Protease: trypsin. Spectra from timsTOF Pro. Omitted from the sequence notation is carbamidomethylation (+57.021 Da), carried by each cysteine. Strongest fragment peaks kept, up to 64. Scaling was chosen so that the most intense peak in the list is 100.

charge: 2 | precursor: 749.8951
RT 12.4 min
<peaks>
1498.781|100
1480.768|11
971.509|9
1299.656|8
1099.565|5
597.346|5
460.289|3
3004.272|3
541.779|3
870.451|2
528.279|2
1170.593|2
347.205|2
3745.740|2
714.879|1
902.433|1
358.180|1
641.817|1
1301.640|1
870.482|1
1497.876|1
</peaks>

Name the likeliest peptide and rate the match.
- AKEAQTCLHLATR	near certain, 99%

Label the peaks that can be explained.
347.21: y3; 460.29: y4; 528.28: b5; 541.78: y9-NH3(2+); 597.35: y5; 641.82: y11-NH3(2+); 870.45: y7; 902.43: b8; 971.51: y8; 1099.57: y9; 1170.59: y10; 1299.66: y11; 1498.78: precursor